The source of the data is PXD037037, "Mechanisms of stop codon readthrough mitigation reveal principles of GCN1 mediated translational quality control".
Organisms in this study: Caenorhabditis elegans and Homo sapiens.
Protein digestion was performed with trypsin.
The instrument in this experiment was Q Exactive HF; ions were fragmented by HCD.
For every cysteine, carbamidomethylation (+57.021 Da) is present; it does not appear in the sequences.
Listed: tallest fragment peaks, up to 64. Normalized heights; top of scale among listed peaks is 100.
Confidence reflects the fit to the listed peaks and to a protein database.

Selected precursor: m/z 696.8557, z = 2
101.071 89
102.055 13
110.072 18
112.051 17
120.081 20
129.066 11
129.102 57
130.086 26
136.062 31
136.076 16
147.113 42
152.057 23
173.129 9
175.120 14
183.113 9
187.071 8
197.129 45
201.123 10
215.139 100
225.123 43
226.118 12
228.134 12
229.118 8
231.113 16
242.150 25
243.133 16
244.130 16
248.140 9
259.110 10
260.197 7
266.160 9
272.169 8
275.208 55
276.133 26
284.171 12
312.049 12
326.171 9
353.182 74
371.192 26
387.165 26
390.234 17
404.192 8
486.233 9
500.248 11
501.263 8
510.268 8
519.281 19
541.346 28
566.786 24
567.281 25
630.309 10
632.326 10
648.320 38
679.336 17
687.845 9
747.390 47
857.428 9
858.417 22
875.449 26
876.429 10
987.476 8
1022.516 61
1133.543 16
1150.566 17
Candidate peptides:
1) ELQFQVEEDKK, 0.99
Modifications: none; Precursor error: +2.6 ppm; Share of listed intensity explained: 72%; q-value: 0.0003; Protein match: Myosin-1 (myo-1, P02567); Location: 1856-1866; Order not shown by the fragments: none
Fragment assignments: y1 = 147.113 | y2 = 275.208 | y3 = 390.234 | y4 = 519.281 | y5 = 648.320 | y6 = 747.390 | y7 = 875.449 | y8 = 1022.516 | y9 = 1150.566 | y10^2 = 632.326 | b2 = 243.133 | b3 = 371.192 | y1-18 = 129.102 | y1-17 = 130.086 | y4-18 = 501.263 | y5-18 = 630.309 | y7-18 = 857.428 | y7-17 = 858.417 | y9-17 = 1133.543 | y9-18^2 = 566.786 | y9-17^2 = 567.281 | b2-18 = 225.123 | b3-18 = 353.182 | b4-18 = 500.248 | a1 = 102.055 | a2 = 215.139 | precursor-18^2 = 687.845 | int. VE-28 = 201.123 | int. QV = 228.134 | int. VE = 229.118 | int. LQ = 242.150 | int. DK = 244.130 | int. QF-28 = 248.140 | int. QF = 276.133 | int. QFQ = 404.192 | imm(Q) = 101.071 | imm(F) = 120.081